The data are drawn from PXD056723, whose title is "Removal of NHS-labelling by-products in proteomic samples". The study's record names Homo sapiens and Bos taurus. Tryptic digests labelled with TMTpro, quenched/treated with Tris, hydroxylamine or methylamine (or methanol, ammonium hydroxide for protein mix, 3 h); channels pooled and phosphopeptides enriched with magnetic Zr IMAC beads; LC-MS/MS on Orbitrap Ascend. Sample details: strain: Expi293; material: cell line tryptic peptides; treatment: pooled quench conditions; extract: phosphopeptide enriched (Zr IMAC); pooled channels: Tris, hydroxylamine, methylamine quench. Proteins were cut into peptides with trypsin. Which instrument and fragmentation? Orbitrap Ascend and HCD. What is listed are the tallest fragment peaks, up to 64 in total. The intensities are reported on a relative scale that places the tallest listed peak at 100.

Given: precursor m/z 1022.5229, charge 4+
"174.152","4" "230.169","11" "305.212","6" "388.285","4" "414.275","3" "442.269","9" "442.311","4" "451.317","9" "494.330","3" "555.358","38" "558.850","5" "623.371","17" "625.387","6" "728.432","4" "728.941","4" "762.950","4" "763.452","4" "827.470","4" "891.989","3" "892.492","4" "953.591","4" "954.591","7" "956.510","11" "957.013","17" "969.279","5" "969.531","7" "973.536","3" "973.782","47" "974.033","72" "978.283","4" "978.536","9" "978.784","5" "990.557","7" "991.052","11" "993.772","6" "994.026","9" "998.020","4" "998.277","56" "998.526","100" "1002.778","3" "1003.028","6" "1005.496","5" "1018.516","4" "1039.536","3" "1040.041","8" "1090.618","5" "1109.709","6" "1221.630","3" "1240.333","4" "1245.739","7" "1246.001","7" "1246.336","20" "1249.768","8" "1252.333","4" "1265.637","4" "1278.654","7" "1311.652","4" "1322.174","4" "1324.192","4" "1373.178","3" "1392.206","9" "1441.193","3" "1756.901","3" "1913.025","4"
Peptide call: (tmtpro)-HIK(tmtpro)EEPLS(ph)EEEPC(cam)TSTAIAS(ph)PEK(tmtpro)K(tmtpro)
How sure: 98%
Modifications: a TMTpro tag on the N-terminus, a TMTpro tag on K3, phosphorylation on S8, carbamidomethylation on C13, phosphorylation on S20, a TMTpro tag on K23 and a TMTpro tag on K24 | Chemical formula: C147[13C]28H290N34[15N]8O61P2S | Calculated mass: 4086.0780 Da | Error: -3.8 ppm | Bonds covered: 10 of 23 | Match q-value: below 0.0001 | Source protein: Nucleolar protein 58 (NOP58, Q9Y2X3) | Species: Homo sapiens | Precursor neutral mass: 4086.062 Da | Residues whose order the peaks leave open: P6-L7, S8-E11, P12-S20, P21-E22
Assigned peaks: 305.212 -> tag ion | 414.275 -> a1 | 442.269 -> b1 | 442.311 -> y2^2 | 451.317 -> y1 | 494.330 -> b3^2 | 555.358 -> b2 | 558.850 -> b4^2 | 623.371 -> b5^2 | 625.387 -> y6-H3PO4^2 | 728.432 -> b7^2 | 728.941 -> b7^2 M+1 | 762.950 -> b8-H3PO4^2 | 763.452 -> b8-H3PO4^2 M+1 | 827.470 -> b9-H3PO4^2 | 891.989 -> b10-H3PO4^2 | 892.492 -> b10-H3PO4^2 M+1 | 956.510 -> b11-H3PO4^2 | 957.013 -> b11-H3PO4^2 M+1 | 990.557 -> y13-H3PO4^2 | 991.052 -> y13-H3PO4^2 M+1 | 998.020 -> prec-H3PO4^4 | 1005.496 -> b11^2 | 1039.536 -> y13^2 | 1040.041 -> y13^2 M+1 | 1109.709 -> y4 | 1245.739 -> b5 | 1249.768 -> y6-H3PO4